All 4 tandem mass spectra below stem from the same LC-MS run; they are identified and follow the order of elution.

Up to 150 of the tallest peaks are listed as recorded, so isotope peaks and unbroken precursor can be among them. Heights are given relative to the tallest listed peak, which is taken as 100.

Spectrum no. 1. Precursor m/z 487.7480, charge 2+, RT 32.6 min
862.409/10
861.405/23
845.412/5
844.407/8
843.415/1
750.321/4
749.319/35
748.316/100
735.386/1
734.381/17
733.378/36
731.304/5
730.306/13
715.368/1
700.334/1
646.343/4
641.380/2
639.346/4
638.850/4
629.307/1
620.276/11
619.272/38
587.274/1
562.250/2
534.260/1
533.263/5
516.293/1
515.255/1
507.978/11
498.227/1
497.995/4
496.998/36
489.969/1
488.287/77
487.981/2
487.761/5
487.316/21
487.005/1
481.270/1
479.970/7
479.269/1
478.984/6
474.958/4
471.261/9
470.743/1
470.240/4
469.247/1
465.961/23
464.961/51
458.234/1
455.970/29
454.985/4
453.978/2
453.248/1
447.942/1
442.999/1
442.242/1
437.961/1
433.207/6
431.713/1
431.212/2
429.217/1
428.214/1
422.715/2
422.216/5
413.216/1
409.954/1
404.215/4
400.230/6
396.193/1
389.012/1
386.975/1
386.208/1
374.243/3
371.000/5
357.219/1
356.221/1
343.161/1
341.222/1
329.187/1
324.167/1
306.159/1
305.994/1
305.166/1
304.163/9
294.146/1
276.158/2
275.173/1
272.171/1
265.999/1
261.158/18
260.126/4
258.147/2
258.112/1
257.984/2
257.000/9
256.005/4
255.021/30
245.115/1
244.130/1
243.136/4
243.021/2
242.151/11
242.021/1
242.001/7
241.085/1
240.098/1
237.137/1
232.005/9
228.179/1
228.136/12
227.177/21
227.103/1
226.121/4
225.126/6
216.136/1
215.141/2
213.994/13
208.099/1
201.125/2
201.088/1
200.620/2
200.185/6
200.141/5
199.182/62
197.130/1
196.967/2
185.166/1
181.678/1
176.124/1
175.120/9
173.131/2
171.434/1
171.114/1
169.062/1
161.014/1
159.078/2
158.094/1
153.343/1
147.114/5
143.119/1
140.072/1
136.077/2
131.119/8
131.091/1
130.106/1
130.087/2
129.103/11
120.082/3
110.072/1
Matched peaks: 175.120 = y1, 304.163 = y2, 433.207 = y3, 562.250 = y4, 619.272 = y5, 748.316 = y6, 861.405 = y7, 227.177 = b2, 356.221 = b3, 158.094 = y1-NH3, 730.306 = y6-H2O, 199.182 = a2, 176.124 = y1 M+1, 200.185 = a2 M+1, 228.179 = b2 M+1, 305.166 = y2 M+1, 620.276 = y5 M+1, 731.304 = y6-H2O M+1, 749.319 = y6 M+1, 750.321 = y6 M+2, 862.409 = y7 M+1
Proposed sequence: LLEGEEER
Match confidence: 90%
Precursor mass error: +10.1 ppm
Backbone bonds with an ion: 7 of 7
Stretches of unproven order: none

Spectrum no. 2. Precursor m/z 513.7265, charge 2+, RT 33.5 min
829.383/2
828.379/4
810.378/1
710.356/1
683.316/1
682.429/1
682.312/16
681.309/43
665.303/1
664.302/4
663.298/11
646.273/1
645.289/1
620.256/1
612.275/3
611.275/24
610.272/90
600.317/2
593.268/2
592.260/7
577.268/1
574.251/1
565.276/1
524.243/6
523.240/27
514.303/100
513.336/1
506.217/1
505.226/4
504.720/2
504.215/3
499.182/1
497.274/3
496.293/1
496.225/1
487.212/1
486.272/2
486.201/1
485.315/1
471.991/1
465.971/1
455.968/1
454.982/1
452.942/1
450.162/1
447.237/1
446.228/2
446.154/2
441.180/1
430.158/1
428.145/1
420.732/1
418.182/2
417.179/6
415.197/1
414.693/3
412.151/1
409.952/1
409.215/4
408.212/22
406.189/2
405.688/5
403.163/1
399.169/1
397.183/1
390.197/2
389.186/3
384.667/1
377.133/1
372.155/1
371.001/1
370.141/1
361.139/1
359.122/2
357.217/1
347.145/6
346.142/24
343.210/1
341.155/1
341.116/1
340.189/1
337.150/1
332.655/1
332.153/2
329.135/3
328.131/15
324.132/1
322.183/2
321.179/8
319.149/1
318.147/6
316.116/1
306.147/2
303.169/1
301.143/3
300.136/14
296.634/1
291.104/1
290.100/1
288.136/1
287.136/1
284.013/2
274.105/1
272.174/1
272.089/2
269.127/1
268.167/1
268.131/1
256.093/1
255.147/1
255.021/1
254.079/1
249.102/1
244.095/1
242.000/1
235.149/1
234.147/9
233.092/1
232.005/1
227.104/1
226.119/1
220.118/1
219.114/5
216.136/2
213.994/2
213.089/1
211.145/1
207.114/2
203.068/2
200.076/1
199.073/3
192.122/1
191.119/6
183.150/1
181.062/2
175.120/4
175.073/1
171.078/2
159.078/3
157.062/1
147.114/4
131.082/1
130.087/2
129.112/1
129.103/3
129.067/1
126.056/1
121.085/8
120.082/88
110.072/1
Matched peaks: 147.114 = y1, 234.147 = y2, 321.179 = y3, 408.212 = y4, 523.240 = y5, 610.272 = y6, 681.309 = y7, 341.155 = y7^2+, 828.379 = y8, 414.693 = y8^2+, 199.073 = b2, 346.142 = b3, 417.179 = b4, 504.215 = b5, 129.103 = y1-H2O, 130.087 = y1-NH3, 216.136 = y2-H2O, 303.169 = y3-H2O, 390.197 = y4-H2O, 505.226 = y5-H2O, 506.217 = y5-NH3, 592.260 = y6-H2O, 296.634 = y6-H2O^2+, 663.298 = y7-H2O, 332.153 = y7-H2O^2+, 405.688 = y8-H2O^2+, 181.062 = b2-H2O, 328.131 = b3-H2O, 399.169 = b4-H2O, 486.201 = b5-H2O, 171.078 = a2, 318.147 = a3, 389.186 = a4, 131.082 = int(AS-CO), 157.062 = int(SS-H2O), 159.078 = int(AS), 175.073 = int(SS), 191.119 = int(FA-CO), 203.068 = int(SD), 219.114 = int(FA), 256.093 = int(ASD-H2O), 272.089 = int(SDS-H2O), 274.105 = int(ASD), 288.136 = int(SFA-H2O), 290.100 = int(SDS), 306.147 = int(SFA), 361.139 = int(ASDS), 377.133 = int(SDSS), 120.082 = imm. F, 121.085 = imm. F M+1, 192.122 = int(FA-CO) M+1, 200.076 = b2 M+1, 220.118 = int(FA) M+1, 235.149 = y2 M+1, 291.104 = int(SDS) M+1, 319.149 = a3 M+1, 322.183 = y3 M+1, 329.135 = b3-H2O M+1, 332.655 = y7-H2O^2+ M+1, 347.145 = b3 M+1, 406.189 = y8-H2O^2+ M+1, 409.215 = y4 M+1, 415.197 = y8^2+ M+1, 418.182 = b4 M+1, 524.243 = y5 M+1, 593.268 = y6-H2O M+1, 611.275 = y6 M+1, 612.275 = y6 M+2, 664.302 = y7-H2O M+1, 665.303 = y7-H2O M+2, 682.312 = y7 M+1, 683.316 = y7 M+2, 829.383 = y8 M+1
Proposed sequence: [Gln->pyro-Glu]-QSFASDSSSK
Match confidence: 99%
Precursor mass error: +8.1 ppm
Backbone bonds with an ion: 8 of 9
Stretches of unproven order: Q1-S2

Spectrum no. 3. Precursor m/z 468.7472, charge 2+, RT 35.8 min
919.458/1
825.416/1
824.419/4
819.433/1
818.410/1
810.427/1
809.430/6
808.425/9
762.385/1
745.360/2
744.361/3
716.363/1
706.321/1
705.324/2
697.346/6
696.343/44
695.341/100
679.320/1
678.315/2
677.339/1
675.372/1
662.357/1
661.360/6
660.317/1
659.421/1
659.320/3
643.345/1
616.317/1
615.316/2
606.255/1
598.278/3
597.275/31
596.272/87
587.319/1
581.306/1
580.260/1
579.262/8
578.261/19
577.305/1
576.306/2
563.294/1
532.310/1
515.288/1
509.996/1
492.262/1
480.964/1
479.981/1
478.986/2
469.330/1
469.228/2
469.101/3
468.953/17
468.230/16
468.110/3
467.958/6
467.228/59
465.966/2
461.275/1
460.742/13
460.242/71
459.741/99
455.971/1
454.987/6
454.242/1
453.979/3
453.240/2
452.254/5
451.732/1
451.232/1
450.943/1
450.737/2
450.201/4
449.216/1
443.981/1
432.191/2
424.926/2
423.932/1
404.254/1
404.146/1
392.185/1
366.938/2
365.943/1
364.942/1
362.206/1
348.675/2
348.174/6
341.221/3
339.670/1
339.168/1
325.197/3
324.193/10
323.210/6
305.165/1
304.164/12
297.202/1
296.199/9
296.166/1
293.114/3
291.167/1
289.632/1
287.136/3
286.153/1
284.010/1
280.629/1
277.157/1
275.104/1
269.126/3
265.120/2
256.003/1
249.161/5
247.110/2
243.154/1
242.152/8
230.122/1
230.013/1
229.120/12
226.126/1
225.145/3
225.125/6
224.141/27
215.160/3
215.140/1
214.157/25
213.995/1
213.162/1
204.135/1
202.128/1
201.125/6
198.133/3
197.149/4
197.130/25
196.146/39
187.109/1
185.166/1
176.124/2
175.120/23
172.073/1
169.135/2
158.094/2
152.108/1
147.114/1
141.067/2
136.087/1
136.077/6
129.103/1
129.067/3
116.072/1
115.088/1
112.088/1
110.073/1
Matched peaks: 175.120 = y1, 304.164 = y2, 596.272 = y4, 695.341 = y5, 348.174 = y5^2+, 808.425 = y6, 242.152 = b2, 341.221 = b3, 158.094 = y1-NH3, 286.153 = y2-H2O, 287.136 = y2-NH3, 449.216 = y3-H2O, 450.201 = y3-NH3, 578.261 = y4-H2O, 289.632 = y4-H2O^2+, 678.315 = y5-NH3, 339.168 = y5-H2O^2+, 224.141 = b2-H2O, 225.125 = b2-NH3, 323.210 = b3-H2O, 324.193 = b3-NH3, 452.254 = b4-H2O, 453.240 = b4-NH3, 615.316 = b5-H2O, 744.361 = b6-H2O, 214.157 = a2, 459.741 = parent-H2O^2+, 185.166 = int(LV-CO), 201.125 = int(VE-CO), 213.162 = int(LV), 229.120 = int(VE), 265.120 = int(EY-CO), 275.104 = int(EY-H2O), 293.114 = int(EY), 392.185 = int(VEY), 112.088 = imm. R-NH3, 136.077 = imm. Y, 176.124 = y1 M+1, 202.128 = int(VE-CO) M+1, 215.160 = a2 M+1, 225.145 = b2-H2O M+1, 226.126 = b2-NH3 M+1, 230.122 = int(VE) M+1, 243.154 = b2 M+1, 305.165 = y2 M+1, 325.197 = b3-NH3 M+1, 339.670 = y5-H2O^2+ M+1, 348.675 = y5^2+ M+1, 454.242 = b4-NH3 M+1, 460.242 = parent-H2O^2+ M+1, 460.742 = parent-H2O^2+ M+2, 579.262 = y4-H2O M+1, 580.260 = y4-H2O M+2, 597.275 = y4 M+1, 598.278 = y4 M+2, 616.317 = b5-H2O M+1, 679.320 = y5-NH3 M+1, 696.343 = y5 M+1, 697.346 = y5 M+2, 745.360 = b6-H2O M+1, 809.430 = y6 M+1, 810.427 = y6 M+2
Proposed sequence: QLVEYER
Match confidence: 99%
Precursor mass error: +9.2 ppm
Backbone bonds with an ion: 5 of 6
Stretches of unproven order: E4-Y5

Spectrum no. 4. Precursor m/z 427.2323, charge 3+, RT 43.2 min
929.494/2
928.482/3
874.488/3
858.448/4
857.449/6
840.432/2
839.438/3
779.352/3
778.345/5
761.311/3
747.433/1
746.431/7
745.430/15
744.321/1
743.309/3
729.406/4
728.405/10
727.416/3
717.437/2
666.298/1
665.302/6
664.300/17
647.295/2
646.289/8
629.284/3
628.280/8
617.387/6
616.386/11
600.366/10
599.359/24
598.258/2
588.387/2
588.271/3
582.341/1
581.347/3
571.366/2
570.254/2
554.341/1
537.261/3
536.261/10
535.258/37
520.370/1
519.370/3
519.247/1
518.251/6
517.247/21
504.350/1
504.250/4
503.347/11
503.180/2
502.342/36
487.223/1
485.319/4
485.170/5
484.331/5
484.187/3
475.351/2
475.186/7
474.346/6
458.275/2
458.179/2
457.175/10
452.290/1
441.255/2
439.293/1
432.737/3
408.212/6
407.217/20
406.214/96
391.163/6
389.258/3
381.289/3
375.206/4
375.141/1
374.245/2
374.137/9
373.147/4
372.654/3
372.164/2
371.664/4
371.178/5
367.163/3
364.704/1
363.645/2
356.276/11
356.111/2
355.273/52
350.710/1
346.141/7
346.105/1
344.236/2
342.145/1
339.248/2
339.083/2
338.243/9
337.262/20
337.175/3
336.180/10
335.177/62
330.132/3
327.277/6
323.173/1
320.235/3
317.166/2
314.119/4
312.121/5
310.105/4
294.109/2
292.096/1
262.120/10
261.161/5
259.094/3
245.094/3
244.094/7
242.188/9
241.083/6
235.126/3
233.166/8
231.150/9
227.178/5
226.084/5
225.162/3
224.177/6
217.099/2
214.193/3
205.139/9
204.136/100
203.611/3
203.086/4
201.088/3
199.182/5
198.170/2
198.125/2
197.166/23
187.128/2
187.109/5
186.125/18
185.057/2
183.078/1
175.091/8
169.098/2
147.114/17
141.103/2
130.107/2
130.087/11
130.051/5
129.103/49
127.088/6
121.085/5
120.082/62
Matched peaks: 147.114 = y1, 204.136 = y2, 335.177 = y3, 406.214 = y4, 203.611 = y4^2+, 535.258 = y5, 664.300 = y6, 778.345 = y7, 242.188 = b2, 355.273 = b3, 502.342 = b4, 616.386 = b5, 745.430 = b6, 129.103 = y1-H2O, 130.087 = y1-NH3, 186.125 = y2-H2O, 187.109 = y2-NH3, 317.166 = y3-H2O, 517.247 = y5-H2O, 646.289 = y6-H2O, 761.311 = y7-NH3, 224.177 = b2-H2O, 225.162 = b2-NH3, 337.262 = b3-H2O, 338.243 = b3-NH3, 484.331 = b4-H2O, 485.319 = b4-NH3, 599.359 = b5-NH3, 727.416 = b6-H2O, 728.405 = b6-NH3, 364.704 = b6-NH3^2+, 857.449 = b7-NH3, 928.482 = b8-NH3, 214.193 = a2, 327.277 = a3, 474.346 = a4, 588.387 = a5, 717.437 = a6, 175.091 = int(AM-CO), 183.078 = int(EA-H2O), 199.182 = int(LL-CO), 201.088 = int(EA), 203.086 = int(AM), 226.084 = int(NE-H2O), 227.178 = int(LL), 233.166 = int(LF-CO), 241.083 = int(EE-H2O), 244.094 = int(NE), 259.094 = int(EE), 261.161 = int(LF), 262.120 = int(FN), 312.121 = int(EEA-H2O), 330.132 = int(EEA), 374.245 = int(LLF), 375.206 = int(LFN), 391.163 = int(FNE), 504.250 = int(LFNE), 120.082 = imm. F, 121.085 = imm. F M+1, 130.107 = y1-H2O M+1, 187.128 = y2-H2O M+1, 205.139 = y2 M+1, 336.180 = y3 M+1, 339.248 = b3-NH3 M+1, 356.276 = b3 M+1, 407.217 = y4 M+1, 475.351 = a4 M+1, 503.347 = b4 M+1, 504.350 = b4 M+2, 518.251 = y5-H2O M+1, 536.261 = y5 M+1, 537.261 = y5 M+2, 600.366 = b5-NH3 M+1, 617.387 = b5 M+1, 647.295 = y6-H2O M+1, 665.302 = y6 M+1, 729.406 = b6-NH3 M+1, 746.431 = b6 M+1, 747.433 = b6 M+2, 779.352 = y7 M+1, 858.448 = b7-NH3 M+1
Proposed sequence: KLLFNEEAMGK
Match confidence: 99%
Precursor mass error: +8.5 ppm
Backbone bonds with an ion: 9 of 10
Stretches of unproven order: K1-L2

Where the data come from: Sample species: Homo sapiens. The enzyme used for digestion was trypsin. The fragmentation method was HCD.